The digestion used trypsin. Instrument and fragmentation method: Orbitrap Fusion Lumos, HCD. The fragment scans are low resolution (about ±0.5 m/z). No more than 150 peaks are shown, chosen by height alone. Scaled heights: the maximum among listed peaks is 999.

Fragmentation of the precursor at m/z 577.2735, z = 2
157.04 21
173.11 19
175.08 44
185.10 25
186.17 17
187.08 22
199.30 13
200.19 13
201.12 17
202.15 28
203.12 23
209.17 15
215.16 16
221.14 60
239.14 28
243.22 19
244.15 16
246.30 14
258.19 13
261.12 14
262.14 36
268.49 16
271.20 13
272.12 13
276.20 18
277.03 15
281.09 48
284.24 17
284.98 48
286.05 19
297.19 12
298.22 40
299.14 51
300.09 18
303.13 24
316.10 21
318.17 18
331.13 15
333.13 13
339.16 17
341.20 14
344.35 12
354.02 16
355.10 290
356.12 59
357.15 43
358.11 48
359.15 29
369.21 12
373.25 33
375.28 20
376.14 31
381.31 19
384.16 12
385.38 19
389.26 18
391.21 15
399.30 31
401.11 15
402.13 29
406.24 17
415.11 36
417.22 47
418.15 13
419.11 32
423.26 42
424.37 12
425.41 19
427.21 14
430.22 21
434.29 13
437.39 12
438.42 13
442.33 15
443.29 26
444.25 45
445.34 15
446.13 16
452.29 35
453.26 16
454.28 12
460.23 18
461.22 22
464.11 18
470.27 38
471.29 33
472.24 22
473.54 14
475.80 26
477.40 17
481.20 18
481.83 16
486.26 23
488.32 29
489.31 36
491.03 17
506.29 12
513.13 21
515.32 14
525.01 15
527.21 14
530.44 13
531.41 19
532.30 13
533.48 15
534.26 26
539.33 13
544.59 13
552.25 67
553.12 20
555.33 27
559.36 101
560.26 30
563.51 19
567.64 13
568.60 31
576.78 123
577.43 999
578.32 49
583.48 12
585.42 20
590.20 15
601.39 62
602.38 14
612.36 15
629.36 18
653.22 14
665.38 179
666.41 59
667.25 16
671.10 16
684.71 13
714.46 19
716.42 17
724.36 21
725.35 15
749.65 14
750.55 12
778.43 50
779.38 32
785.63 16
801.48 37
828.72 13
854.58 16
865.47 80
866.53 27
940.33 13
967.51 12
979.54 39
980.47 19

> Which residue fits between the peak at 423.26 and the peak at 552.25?
The observed gap, 128.99, agrees with the residue mass of glutamate (E), 129.04.

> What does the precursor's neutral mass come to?
The expression (m/z − 1.00728) × 2 evaluates to 1152.532 Da.

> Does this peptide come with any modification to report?
Yes: oxidation on M8.

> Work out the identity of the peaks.
m/z 157.04: b2-H2O
m/z 175.08: b2
m/z 258.19: y2-H2O
m/z 261.12: a3
m/z 271.20: b3-H2O
m/z 272.12: b3-NH3
m/z 276.20: y2
m/z 358.11: b4-H2O
m/z 376.14: b4
m/z 406.24: y3-NH3
m/z 423.26: y3
m/z 424.37: y3 13C
m/z 489.31: b5
m/z 552.25: y4
m/z 553.12: y4 13C
m/z 568.60: parent-H2O^2
m/z 665.38: y5
m/z 666.41: y5 13C
m/z 778.43: y6
m/z 779.38: y6 13C
m/z 865.47: y7
m/z 866.53: y7 13C
m/z 979.54: y8
m/z 980.47: y8 13C

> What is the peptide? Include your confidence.
SSNSIIEM[+15.9949]EK
Match confidence: 99%

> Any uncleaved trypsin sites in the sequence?
There are none.

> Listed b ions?
b2, b4 and b5.

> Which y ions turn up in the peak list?
y2, y3, y4, y5, y6, y7 and y8.